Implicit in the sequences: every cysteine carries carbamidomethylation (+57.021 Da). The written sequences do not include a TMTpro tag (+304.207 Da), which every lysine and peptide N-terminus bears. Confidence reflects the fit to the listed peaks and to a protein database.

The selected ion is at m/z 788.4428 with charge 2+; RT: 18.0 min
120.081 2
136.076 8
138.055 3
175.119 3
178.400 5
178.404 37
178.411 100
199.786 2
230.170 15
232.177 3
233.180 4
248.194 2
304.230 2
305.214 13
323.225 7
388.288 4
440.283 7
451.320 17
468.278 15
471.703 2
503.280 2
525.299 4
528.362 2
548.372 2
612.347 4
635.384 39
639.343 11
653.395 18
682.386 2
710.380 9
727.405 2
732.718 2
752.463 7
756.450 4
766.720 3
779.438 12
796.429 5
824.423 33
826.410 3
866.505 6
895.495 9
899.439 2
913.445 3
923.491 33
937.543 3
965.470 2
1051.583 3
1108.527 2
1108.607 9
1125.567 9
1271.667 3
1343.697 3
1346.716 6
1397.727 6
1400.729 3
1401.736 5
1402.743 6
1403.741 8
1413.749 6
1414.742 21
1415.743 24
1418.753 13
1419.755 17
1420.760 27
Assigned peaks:
Imm-Y 136.076
intact tag 305.214
a1 440.283
y1 451.320
b1 468.278
b2 525.299
y2-H2O 635.384
b3 639.343
y2 653.395
a4 682.386
b4 710.380
y3 752.463
precursor-H2O++ 779.438
a5 796.429
b5 824.423
y4 866.505
a6 895.495
b6 923.491
y5 937.543
y6 1051.583
y7 1108.607
b7 1125.567
Candidate: YGNANVW(+15.99)K, 0.90
Chemical formula: C60[13C]14H112N14[15N]4O19; Precursor mass error: +0.5 ppm; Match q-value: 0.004; Neutral mass: 1574.871 Da; Order not fixed by the main ion series: none

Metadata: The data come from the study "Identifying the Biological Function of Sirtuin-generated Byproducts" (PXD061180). The sample material stems from Homo sapiens. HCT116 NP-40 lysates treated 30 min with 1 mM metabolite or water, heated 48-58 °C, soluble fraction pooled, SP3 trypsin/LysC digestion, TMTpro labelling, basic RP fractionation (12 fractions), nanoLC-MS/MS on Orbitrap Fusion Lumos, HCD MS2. The digesting enzyme was trypsin. Instrument = Orbitrap Fusion Lumos; fragmentation = HCD.